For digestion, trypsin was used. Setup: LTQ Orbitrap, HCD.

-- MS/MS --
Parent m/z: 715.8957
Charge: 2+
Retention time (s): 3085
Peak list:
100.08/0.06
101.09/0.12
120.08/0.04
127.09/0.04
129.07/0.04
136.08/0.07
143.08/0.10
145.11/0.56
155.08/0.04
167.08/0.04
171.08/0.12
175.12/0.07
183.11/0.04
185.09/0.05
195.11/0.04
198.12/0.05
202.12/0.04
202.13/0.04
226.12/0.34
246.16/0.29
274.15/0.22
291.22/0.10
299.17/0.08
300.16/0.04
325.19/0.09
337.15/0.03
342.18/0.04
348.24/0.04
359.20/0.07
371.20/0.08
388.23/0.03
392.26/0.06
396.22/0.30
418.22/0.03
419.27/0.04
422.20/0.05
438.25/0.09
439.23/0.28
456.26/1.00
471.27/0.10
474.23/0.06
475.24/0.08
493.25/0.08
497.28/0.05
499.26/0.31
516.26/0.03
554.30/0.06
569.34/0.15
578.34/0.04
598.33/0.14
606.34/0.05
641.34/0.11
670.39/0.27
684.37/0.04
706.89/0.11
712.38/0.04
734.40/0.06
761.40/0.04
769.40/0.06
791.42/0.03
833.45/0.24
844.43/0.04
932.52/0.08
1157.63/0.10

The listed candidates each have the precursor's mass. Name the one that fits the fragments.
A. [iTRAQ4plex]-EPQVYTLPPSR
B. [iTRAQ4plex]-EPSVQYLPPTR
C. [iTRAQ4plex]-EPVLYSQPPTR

A, namely [iTRAQ4plex]-EPQVYTLPPSR. b and y ions matched to peaks: 13 for A, 4 for B and 6 for C.

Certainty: 0.99
Fragment ions:
136.08,imm Y
145.11,whole tag
167.08,PS-H2O internal
175.12,y1+
185.09,PS internal
195.11,PP internal
198.12,PQ-CO internal
226.12,PQ internal
246.16,a1+
274.15,b1+
325.19,PQV internal
342.18,y3-NH3+
359.20,y3+
371.20,b2+
438.25,y4-H2O+
439.23,y4-NH3+
456.26,y4+
471.27,a3+
499.26,b3+
569.34,y5+
598.33,b4+
670.39,y6+
706.89,prec-H2O++
761.40,b5+
833.45,y7+
844.43,b6-H2O+
932.52,y8+
1157.63,y10+